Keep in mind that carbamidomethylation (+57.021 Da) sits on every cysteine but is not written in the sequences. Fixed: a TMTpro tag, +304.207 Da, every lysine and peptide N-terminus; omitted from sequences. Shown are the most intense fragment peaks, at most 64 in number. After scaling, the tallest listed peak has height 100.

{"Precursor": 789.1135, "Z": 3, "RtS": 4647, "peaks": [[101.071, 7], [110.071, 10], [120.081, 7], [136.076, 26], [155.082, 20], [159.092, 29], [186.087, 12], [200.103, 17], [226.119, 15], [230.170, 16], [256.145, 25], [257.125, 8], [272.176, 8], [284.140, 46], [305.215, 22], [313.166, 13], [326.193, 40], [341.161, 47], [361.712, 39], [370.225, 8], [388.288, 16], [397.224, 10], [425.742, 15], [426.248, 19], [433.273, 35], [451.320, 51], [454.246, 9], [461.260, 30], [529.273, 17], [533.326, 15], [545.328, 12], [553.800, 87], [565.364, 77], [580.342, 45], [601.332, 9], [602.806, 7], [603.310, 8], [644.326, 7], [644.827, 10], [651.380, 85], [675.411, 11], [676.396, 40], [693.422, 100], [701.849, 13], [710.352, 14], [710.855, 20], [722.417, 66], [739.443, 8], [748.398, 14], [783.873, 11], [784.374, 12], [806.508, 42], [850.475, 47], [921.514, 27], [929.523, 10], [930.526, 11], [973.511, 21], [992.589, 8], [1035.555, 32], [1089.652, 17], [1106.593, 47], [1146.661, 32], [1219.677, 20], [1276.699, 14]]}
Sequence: QFAAQANAIGPWIQNK
P(correct): 0.99
Elemental formula: C96[13C]14H171N25[15N]4O28; Monoisotopic mass: 2364.3199 Da; Share of listed intensity explained: 65%; Bond coverage: 15 of 15; Taxon: Mus musculus; Residues the ladder does not order: none
Marked peaks:
101.07  imm Q
120.08  imm F
155.08  internal GP
159.09  imm W
186.09  internal AN
200.10  internal AQ
256.15  internal PW-CO
257.13  internal ANA
284.14  internal PW
305.22  intact tag
341.16  internal GPW
397.22  internal PWI
433.27  b1
451.32  y1
454.25  internal IGPW
545.33  y6++
565.36  y2
580.34  b2
651.38  b3
675.41  y3-H2O
676.40  y3-NH3
693.42  y3
722.42  b4
806.51  y4
850.48  b5
921.51  b6
992.59  y5
1035.56  b7
1106.59  b8
1146.66  y7
1219.68  b9
1276.70  b10

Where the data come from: organism=Mus musculus. The proteins underwent trypsin digestion. Spectra from Orbitrap Fusion Lumos, fragmentation method HCD.